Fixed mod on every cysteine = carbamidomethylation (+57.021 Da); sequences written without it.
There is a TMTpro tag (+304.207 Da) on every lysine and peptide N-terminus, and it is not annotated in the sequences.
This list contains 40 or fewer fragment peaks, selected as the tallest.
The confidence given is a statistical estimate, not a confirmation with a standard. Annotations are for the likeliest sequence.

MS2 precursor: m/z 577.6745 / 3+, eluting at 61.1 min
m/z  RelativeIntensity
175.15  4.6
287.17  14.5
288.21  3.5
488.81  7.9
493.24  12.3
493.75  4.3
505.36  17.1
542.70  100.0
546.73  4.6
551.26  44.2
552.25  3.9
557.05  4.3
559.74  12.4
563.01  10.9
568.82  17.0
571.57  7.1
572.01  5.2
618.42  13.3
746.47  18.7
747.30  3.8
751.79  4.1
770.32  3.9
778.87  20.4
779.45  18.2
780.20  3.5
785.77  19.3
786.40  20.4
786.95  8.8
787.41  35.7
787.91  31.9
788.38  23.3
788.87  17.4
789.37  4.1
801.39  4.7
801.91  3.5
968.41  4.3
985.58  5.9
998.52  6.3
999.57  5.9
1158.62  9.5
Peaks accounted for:
175.15,y1 +R
287.17,y4++ +ELR
787.41,y6 +VD
985.58,y8 +PT
493.24,y8++
505.36,b2 +TV
618.42,b3 +L
746.47,b4 +Q
1158.62,b8
778.87,b11++ +ELR
747.30,b4 M+1
Peptide candidates: {"TVLQPTVDELRR": 0.99}
Molecular formula: C69[13C]7H132N20[15N]2O23
Theoretical neutral mass: 1730.0011 Da
Precursor error: +0.3 ppm
Share of listed intensity explained: 28%
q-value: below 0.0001
Order not fixed by the main ion series: T1-V2, P5-T6, V7-D8, E9-R11

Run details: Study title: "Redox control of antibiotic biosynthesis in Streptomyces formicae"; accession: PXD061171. The biological material was derived from Streptomyces formicae. The proteins were cleaved with trypsin. Instrument used: Orbitrap Eclipse. Fragmentation used: CID. Fragments were measured at unit resolution, so match them within 0.5 m/z.